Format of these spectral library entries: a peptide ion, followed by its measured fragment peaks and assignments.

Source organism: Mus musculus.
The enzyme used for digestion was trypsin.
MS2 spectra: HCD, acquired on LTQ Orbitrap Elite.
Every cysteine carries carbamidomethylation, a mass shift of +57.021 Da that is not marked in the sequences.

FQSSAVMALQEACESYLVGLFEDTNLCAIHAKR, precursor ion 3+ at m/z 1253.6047
120.08, 79 <Imm-F>
165.10, 43
175.12, 39 <y1>
178.29, 55
228.10, 21 <int. SSA-H2O>
246.11, 14 <int. SSA>
259.11, 18 <b2-NH3>
276.13, 83 <b2>
302.15, 12 <int. AVM>
303.21, 14 <y2>
345.18, 15 <int. SSAV>
357.14, 14
363.17, 23 <b3>
374.25, 31 <y3>
442.22, 11
456.21, 12
476.21, 13
503.22, 16 <b5-H2O>
511.31, 46 <y4>
521.23, 21 <b5>
547.26, 11
575.28, 11
592.31, 14 <a6>
602.29, 13 <b6-H2O>
603.29, 12
620.30, 18 <b6>
624.39, 12 <y5>
695.43, 18 <y6>
787.89, 17 <y13^2+>
822.38, 10 <b8>
855.46, 25 <y7>
872.94, 30 <y15^2+>
873.44, 37 <y15^2+ M+1>
922.47, 11 <y16^2+>
922.98, 15 <y16^2+ M+1>
968.55, 10 <y8>
1104.56, 14
1183.63, 42 <y10>
1248.61, 19 <y21^2+>
1284.12, 24 <y22^2+>
1284.62, 47 <y22^2+ M+1>
1298.66, 22 <y11>
1348.64, 21 <y23^2+>
1349.14, 42 <y23^2+ M+1>
1404.15, 20 <y24-NH3^2+>
1412.66, 25 <y24^2+>
1427.70, 17 <y12>
1461.22, 10
1469.22, 28 <y25^2+>
1469.71, 56 <y25^2+ M+1>
1496.73, 17
1504.73, 32 <y26^2+>
1505.23, 68 <y26^2+ M+1>
1570.25, 27 <y27^2+>
1570.75, 100
1574.77, 34 <y13>
1619.79, 13 <y28^2+>
1620.28, 46 <y28^2+ M+1>
1655.80, 10
1699.31, 15
1699.84, 13
1742.82, 34
1744.87, 62 <y15>
1843.94, 20 <y16>
Posterior probability: 0.99

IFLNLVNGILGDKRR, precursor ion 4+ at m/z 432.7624
120.08, 23 <Imm-F>
129.10, 6
130.07, 3
136.08, 5
161.09, 3
166.09, 8
172.07, 5 <int. NG>
175.12, 12 <y1>
178.28, 6
188.10, 2
189.09, 5
200.14, 3 <int. LN-CO>
201.12, 3
216.10, 3
228.14, 6 <int. LN>
230.16, 10 <y3^2+>
233.17, 12 <a2>
241.09, 3
244.17, 4
261.16, 11 <b2>
267.11, 11
268.09, 3
285.12, 9
285.16, 6 <int. NGI>
304.16, 5
316.19, 3 <y5^2+>
331.19, 5
332.11, 3
341.22, 6 <int. LNL>
372.73, 16 <y6^2+>
374.24, 4 <b3>
375.20, 9 <int. FLN>
410.73, 4
414.17, 3
415.20, 4
429.27, 4 <y7^2+>
436.26, 4
457.78, 20 <y8^2+>
459.31, 6 <y3>
460.29, 5 <a4>
467.27, 4
488.29, 22 <b4>
497.28, 4
497.78, 4
505.80, 8 <y9-H2O^2+>
506.29, 26 <y9-NH3^2+>
514.80, 100 <y9^2+>
520.28, 4
540.80, 4
549.33, 3
555.82, 6 <y10-NH3^2+>
556.34, 6
564.33, 8 <y10^2+>
573.38, 6 <a5>
584.34, 4 <b5-NH3>
587.29, 18
601.37, 14 <b5>
614.34, 3 <y5-NH3>
620.88, 3 <y11^2+>
633.36, 3
669.39, 3 <y12-NH3^2+>
677.90, 5 <y12^2+>
700.38, 9
727.42, 3 <y6-NH3>
Posterior probability: 0.99

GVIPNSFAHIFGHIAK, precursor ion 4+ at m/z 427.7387
120.08, 28 <Imm-F>
129.10, 100 <a2>
130.09, 12 <y1-NH3>
147.11, 24 <y1>
157.10, 25 <b2>
157.13, 30 <int. IA-CO>
178.05, 11
178.29, 9
184.11, 7 <int. PN-CO>
185.13, 49 <int. IA>
199.18, 13
200.14, 9 <y2-H2O>
201.12, 13 <y2-NH3>
212.10, 19 <int. PN>
218.15, 30 <y2>
225.16, 8
227.18, 8
229.12, 8
233.16, 25 <int. IF-CO>
234.17, 31
243.13, 35
251.15, 7 <int. HI>
253.19, 8
261.16, 10 <int. IF>
262.16, 13
270.18, 12 <b3>
298.21, 44
299.14, 9 <int. PNS>
305.18, 12
313.66, 9
314.17, 17
327.65, 35
331.23, 11 <y3>
342.16, 8 <int. FGH>
342.20, 9
360.45, 24 <y13^4+>
360.70, 19 <y13^4+ M+1>
384.20, 12
393.24, 8 <y7^2+>
399.26, 7
410.24, 8
434.24, 7
455.24, 12 <int. HIFG>
461.77, 12 <y8^2+>
474.58, 24
480.26, 85 <y13^3+>
497.28, 8 <y9^2+>
506.31, 13
517.24, 13 <int. PNSFA>
525.31, 15 <y5>
526.30, 10
540.77, 21
554.77, 35
583.81, 12
593.31, 9
611.31, 9
614.33, 31 <y11^2+>
654.30, 23 <int. PNSFAH>
662.35, 14 <y12-H2O^2+>
671.36, 53 <y12^2+>
672.38, 62 <y6>
719.88, 23 <y13^2+>
785.47, 24 <y7>
922.52, 10 <y8>
Posterior probability: 0.99